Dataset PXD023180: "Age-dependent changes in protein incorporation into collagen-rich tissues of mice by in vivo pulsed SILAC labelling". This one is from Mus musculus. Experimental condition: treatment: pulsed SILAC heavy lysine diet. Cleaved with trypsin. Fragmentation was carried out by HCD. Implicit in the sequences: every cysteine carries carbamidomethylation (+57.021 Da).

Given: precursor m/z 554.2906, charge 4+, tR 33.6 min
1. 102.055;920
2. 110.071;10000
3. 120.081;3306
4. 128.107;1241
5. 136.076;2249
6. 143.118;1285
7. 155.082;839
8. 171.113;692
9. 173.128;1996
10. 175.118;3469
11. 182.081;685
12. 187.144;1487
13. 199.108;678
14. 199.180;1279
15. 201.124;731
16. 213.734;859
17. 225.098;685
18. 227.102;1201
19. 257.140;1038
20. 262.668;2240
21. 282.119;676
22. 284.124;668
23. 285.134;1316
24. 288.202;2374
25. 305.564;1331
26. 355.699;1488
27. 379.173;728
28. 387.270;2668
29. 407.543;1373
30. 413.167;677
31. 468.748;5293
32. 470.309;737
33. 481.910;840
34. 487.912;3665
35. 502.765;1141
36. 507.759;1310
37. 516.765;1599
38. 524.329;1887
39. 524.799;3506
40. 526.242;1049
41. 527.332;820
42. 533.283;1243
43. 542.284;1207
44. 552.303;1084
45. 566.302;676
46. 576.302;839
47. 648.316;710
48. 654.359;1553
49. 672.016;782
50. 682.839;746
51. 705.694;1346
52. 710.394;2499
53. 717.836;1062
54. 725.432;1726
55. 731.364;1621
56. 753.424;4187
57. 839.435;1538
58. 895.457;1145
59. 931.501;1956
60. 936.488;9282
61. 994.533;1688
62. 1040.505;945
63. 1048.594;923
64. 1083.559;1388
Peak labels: 102.055: immonium E; 110.071: immonium H; 120.081: immonium F; 155.082: int GP; 173.128: a2; 175.118: y1; 199.108: int PE-CO; 201.124: b2; 225.098: int SH; 227.102: int PE; 257.140: int HF-CO; 262.668: y4^2; 282.119: int GSH; 284.124: int GPE; 285.134: int HF; 288.202: y2; 355.699: y6^2; 379.173: int PGSH; 387.270: y3; 407.543: y10^3; 413.167: int PEGE; 468.748: y8^2; 470.309: b4; 487.912: y13^3; 524.329: y4; 526.242: int PGSHF; 527.332: b5; 542.284: y9^2; 566.302: b11^2; 672.016: y18^3; 682.839: y12^2; 705.694: y19^3; 710.394: y6; 725.432: a7; 731.364: y13^2; 753.424: b7; 839.435: y7; 936.488: y8; 994.533: b10; 1083.559: y9
ID: VTLRGPEPGSHFPEGEHVIR (very strong, 99%)
Modifications: none | Monoisotopic mass: 2213.1341 Da | Precursor error: -0.4 ppm | Share of listed intensity explained: 72% | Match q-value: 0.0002 | Protein: Sushi repeat-containing protein SRPX2 (Srpx2, Q8R054) | Position in protein: 224-243 | Neutral mass: 2213.133 Da